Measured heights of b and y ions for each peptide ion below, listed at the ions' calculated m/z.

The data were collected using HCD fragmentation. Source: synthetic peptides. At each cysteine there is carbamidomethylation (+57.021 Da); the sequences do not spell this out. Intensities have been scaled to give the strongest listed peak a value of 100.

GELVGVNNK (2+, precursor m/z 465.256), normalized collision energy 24
(187.071,28) "b2"
(261.156,3) "y2"
(300.155,45) "b3"
(315.682,2) "y6++"
(372.224,11) "y7++"
(375.199,9) "y3"
(399.224,8) "b4"
(456.245,8) "b5"
(474.267,7) "y4"
(531.289,100) "y5"
(555.314,1) "b6"
(630.357,56) "y6"
(743.441,28) "y7"

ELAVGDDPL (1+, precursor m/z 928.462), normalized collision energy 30
(229.155,100) "y2"
(243.134,25) "b2"
(314.171,67) "b3"
(344.182,15) "y3"
(413.239,12) "b4"
(615.298,20) "y6"
(700.315,6) "b7"

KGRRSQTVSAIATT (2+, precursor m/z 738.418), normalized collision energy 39
(120.066,14) "y1"
(221.113,26) "y2"
(342.225,7) "b3"
(407.736,9) "b7++"
(457.270,9) "b8++"
(498.326,9) "b4"
(500.786,33) "b9++"
(536.305,100) "b10++"
(585.358,2) "b5"
(592.847,63) "b11++"
(628.365,47) "b12++"
(678.889,12) "b13++"
(1071.602,12) "b10"
(1134.611,2) "y11"
(1184.686,2) "b11"

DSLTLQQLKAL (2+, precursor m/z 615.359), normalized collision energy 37
(132.102,57) "y1"
(203.066,73) "b2"
(203.139,47) "y2"
(316.150,28) "b3"
(331.234,100) "y3"
(417.198,50) "b4"
(444.318,31) "y4"
(572.377,22) "y5"
(658.341,7) "b6"
(700.435,30) "y6"
(813.519,33) "y7"
(899.483,7) "b8"
(914.567,34) "y8"

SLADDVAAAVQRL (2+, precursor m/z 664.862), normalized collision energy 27
(201.123,43) "b2"
(272.160,15) "b3"
(288.203,9) "y2"
(387.187,9) "b4"
(416.262,19) "y3"
(502.214,15) "b5"
(515.330,25) "y4"
(564.804,2) "y11++"
(586.367,41) "y5"
(599.315,4) "b12++"
(601.283,14) "b6"
(657.404,58) "y6"
(672.320,8) "b7"
(728.441,100) "y7"
(743.357,6) "b8"
(814.394,5) "b9"
(827.510,22) "y8"
(913.463,2) "b10"
(942.537,18) "y9"
(1057.564,27) "y10"
(1128.601,39) "y11"

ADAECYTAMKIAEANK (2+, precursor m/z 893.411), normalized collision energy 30
(147.113,27) "y1"
(187.071,21) "b2"
(258.108,49) "b3"
(261.156,47) "y2"
(332.193,55) "y3"
(387.151,37) "b4"
(461.235,28) "y4"
(532.273,58) "y5"
(547.182,21) "b5"
(620.324,5) "y11++"
(645.357,45) "y6"
(700.339,60) "y12++"
(710.245,11) "b6"
(727.818,4) "b13++"
(764.860,29) "y13++"
(773.452,45) "y7"
(800.379,66) "y14++"
(811.293,6) "b7"
(857.892,5) "y15++"
(882.330,18) "b8"
(904.492,48) "y8"
(975.529,56) "y9"
(1013.370,16) "b9"
(1076.577,100) "y10"
(1141.465,5) "b10"
(1239.640,60) "y11"
(1254.549,28) "b11"
(1325.586,14) "b12"
(1399.671,38) "y12"
(1454.629,6) "b13"
(1528.713,4) "y13"

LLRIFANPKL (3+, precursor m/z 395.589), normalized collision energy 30
(132.102,42) "y1"
(179.128,12) "y3++"
(192.142,5) "b3++"
(260.197,47) "y2"
(357.250,100) "y3"
(383.277,47) "b3"
(471.293,25) "y4"
(479.795,44) "y8++"
(496.361,25) "b4"
(527.332,6) "b9++"
(536.337,61) "y9++"
(542.330,16) "y5"
(643.429,39) "b5"
(689.398,6) "y6"
(714.466,33) "b6"
(828.509,16) "b7"

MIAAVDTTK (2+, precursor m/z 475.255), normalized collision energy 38
(147.113,100) "y1"
(245.132,26) "b2"
(248.160,33) "y2"
(349.208,34) "y3"
(464.235,34) "y4"
(563.304,20) "y5"
(634.341,26) "y6"
(705.378,55) "y7"

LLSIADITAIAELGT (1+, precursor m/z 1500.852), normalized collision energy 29
(314.207,13) "b3"
(498.329,11) "b5"
(613.356,53) "b6"
(726.440,31) "b7"
(898.524,100) "b9"
(1011.608,51) "b10"
(1082.646,19) "b11"
(1211.688,20) "b12"

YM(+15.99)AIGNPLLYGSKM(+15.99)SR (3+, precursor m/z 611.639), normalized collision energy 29
(175.119,3) "y1"
(205.097,2) "y3++"
(262.151,1) "y2"
(311.106,32) "b2"
(341.171,2) "y6++"
(382.143,18) "b3"
(409.186,2) "y3"
(422.703,6) "y7++"
(479.245,3) "y8++"
(495.227,2) "b4"
(537.281,2) "y4"
(584.313,32) "y10++"
(624.313,5) "y5"
(641.335,6) "y11++"
(666.292,16) "b6"
(669.845,53) "y12++"
(681.335,23) "y6"
(726.387,29) "y13++"
(761.906,100) "y14++"
(763.344,3) "b7"
(835.424,13) "y15++"
(844.398,30) "y7"
(876.428,4) "b8"
(957.482,17) "y8"
(989.512,2) "b9"
(1070.566,2) "y9"
(1167.619,10) "y10"
(1338.683,2) "y12"

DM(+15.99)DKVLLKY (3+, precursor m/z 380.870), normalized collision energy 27
(182.081,23) "y1"
(212.134,5) "y3++"
(253.599,2) "b4++"
(263.070,25) "b2"
(268.676,21) "y4++"
(310.176,80) "y2"
(318.210,2) "y5++"
(378.097,21) "b3"
(382.257,6) "y6++"
(423.260,100) "y3"
(439.771,30) "y7++"
(506.192,30) "b4"
(513.289,8) "y8++"
(536.344,60) "y4"
(605.260,45) "b5"
(635.413,9) "y5"
(718.344,5) "b6"
(831.428,1) "b7"

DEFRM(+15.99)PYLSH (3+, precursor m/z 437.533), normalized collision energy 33
(156.077,100) "y1"
(243.109,47) "y2"
(245.077,14) "b2"
(274.627,4) "b4++"
(308.658,3) "y5++"
(348.145,3) "b5++"
(356.193,17) "y3"
(460.226,3) "y7++"
(519.256,7) "y4"
(533.761,10) "y8++"
(548.246,13) "b4"
(598.282,2) "y9++"
(616.309,10) "y5"
(695.282,6) "b5"

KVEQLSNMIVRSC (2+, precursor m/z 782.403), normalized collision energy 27
(357.213,20) "b3"
(422.182,40) "y3"
(521.250,40) "y4"
(598.356,20) "b5"
(634.334,20) "y5"
(649.866,40) "b11++"
(693.382,20) "b12++"
(765.375,40) "y6"
(879.418,20) "y7"
(966.450,100) "y8"
(1079.534,40) "y9"
(1207.592,40) "y10"
(1336.635,60) "y11"
(1435.703,20) "y12"

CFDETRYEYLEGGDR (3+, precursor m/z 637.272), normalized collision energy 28
(175.119,14) "y1"
(308.106,7) "b2"
(404.189,21) "y4"
(423.133,5) "b3"
(533.231,26) "y5"
(551.219,12) "b8++"
(629.297,7) "y10++"
(632.751,7) "b9++"
(646.315,14) "y6"
(679.820,24) "y11++"
(744.342,19) "y12++"
(801.855,100) "y13++"
(809.379,12) "y7"
(875.389,31) "y14++"
(1101.431,10) "b8"
(1264.494,7) "b9"